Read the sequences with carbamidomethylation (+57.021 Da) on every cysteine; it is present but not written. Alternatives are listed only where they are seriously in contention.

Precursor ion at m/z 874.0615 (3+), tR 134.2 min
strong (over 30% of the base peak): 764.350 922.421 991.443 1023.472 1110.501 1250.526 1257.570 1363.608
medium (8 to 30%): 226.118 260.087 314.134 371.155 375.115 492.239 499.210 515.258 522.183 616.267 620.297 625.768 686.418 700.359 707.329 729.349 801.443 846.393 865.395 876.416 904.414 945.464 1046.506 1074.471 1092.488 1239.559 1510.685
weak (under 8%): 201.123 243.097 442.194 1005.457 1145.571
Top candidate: SRGEADLFDSGDIFSTGTGSQSTER
Chance of being right: 99%
Runners-up: none
PTMs: none | Monoisotopic mass: 2619.1685 Da | Error: -2.2 ppm | Matched intensity: 76% | Bond coverage: 14 of 24 | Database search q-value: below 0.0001 | Observed mass: 2619.163 Da | Residues the ladder does not order: S1-D6, S10-D12, S22-R25
Annotated peaks:
ion	m/z
internal-DSG	260.087
internal-DSGD	375.115
y4	492.239
b6	616.267
y5	620.297
b12(2+)	625.768
y6	707.329
b7	729.349
y7	764.350
y8	865.395
b8	876.416
y9-H2O	904.414
y9	922.421
b9	991.443
y10-H2O	1005.457
y10	1023.472
y11-H2O	1092.488
y11	1110.501
y12-H2O	1239.559
b12	1250.526
y12	1257.570
b13	1363.608
b14	1510.685

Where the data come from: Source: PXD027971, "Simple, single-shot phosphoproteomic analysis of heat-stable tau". Organisms in this study: Macaca mulatta and Rattus norvegicus. Sample details: material: dorsolateral prefrontal cortex; time: 19.5 years of age; age group: aged, low tau phosphorylation; extract: heat-stable fraction, total lysate (unenriched). Digested with trypsin. The mass spectrometer was Q Exactive.